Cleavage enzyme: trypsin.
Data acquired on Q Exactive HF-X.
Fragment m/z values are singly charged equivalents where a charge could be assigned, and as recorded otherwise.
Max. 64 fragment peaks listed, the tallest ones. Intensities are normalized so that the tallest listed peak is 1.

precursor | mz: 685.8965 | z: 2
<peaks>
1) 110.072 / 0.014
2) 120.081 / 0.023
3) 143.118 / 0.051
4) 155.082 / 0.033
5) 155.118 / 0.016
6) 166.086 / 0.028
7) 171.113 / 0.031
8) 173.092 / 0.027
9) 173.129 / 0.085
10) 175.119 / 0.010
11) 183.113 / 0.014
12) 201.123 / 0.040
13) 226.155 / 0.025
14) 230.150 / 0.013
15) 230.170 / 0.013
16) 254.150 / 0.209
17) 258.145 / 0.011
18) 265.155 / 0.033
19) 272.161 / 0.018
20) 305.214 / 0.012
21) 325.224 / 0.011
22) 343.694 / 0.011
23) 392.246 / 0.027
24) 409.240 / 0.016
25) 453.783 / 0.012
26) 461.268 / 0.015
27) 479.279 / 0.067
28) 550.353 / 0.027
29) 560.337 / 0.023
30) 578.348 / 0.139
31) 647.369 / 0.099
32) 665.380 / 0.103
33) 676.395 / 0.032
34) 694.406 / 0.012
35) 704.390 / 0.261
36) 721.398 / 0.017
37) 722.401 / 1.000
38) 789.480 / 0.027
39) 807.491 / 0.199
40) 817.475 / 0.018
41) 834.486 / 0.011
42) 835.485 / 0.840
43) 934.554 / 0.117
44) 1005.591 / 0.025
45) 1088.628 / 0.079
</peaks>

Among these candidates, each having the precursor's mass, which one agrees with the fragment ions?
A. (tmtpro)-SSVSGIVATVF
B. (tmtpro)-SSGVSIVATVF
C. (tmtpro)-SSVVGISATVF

A

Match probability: 99%
Peak identities: 722.401: b5, 835.485: b6, 704.390: b5-H2O, 254.150: int. VAT-H2O, 807.491: a6, 578.348: b3, 934.554: b7, 665.380: b4, 647.369: b4-H2O, 173.129: int. TV-CO, 1088.628: b9-H2O, 479.279: b2, 143.118: int. GI-CO, 201.123: int. TV, 265.155: y2, 155.082: int. AT-H2O, 171.113: int. GI, 166.086: y1, 173.092: int. AT, 392.246: b1, 550.353: a3, 1005.591: b8, 560.337: b3-H2O, 120.081: imm. F, 817.475: b6-H2O, 272.161: int. VAT, 461.268: b2-H2O, 183.113: int. TV-H2O, 694.406: a5, 305.214: intact tag, 258.145: int. SGI